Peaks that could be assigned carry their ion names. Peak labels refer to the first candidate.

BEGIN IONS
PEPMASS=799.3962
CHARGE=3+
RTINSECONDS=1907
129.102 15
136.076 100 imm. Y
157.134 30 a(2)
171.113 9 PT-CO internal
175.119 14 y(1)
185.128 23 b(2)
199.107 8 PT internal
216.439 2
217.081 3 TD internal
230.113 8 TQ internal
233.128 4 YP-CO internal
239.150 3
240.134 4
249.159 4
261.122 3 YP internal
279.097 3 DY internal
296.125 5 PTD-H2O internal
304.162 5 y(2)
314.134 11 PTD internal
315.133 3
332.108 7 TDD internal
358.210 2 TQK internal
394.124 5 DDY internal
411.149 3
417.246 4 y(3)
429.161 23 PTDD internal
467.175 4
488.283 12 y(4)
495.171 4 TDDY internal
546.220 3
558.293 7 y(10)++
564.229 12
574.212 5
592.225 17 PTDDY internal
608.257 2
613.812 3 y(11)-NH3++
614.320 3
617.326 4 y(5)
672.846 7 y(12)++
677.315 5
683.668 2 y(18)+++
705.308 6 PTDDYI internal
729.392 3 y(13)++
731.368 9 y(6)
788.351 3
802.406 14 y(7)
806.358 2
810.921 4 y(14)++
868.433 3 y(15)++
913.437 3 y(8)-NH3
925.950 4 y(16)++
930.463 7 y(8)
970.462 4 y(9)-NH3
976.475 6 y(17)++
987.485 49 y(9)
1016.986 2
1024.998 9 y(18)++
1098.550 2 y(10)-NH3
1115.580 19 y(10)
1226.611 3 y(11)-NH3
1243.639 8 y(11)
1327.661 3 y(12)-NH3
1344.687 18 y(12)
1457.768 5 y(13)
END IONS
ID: ALYPTDDYITQKGQANEAIER
Confidence in the match: 99%
Modifications: none
Formula: C104H162N28O37
Calculated monoisotopic mass: 2395.1656 Da
Precursor error: +0.5 ppm
Backbone bonds with an ion: 19 of 20
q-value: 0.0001
Protein: Rab GDP dissociation inhibitor (AA0117_g1274, A0A177DZI0)
Location: 197-217
Precursor neutral mass: 2395.167 Da

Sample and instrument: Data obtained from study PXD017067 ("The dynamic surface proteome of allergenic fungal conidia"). The study profiles surface-exposed and secreted proteins of allergenic fungal conidia by trypsin shaving, comparing the Aspergillus fumigatus surface proteome across growth temperatures and germination stages, and extends the comparison to Alternaria alternata, Penicillium rubens and Cladosporium herbarum. Recorded for this sample: organism: Alternaria alternata; material: resting conidia. Digestion was done with trypsin. MS used: Q Exactive.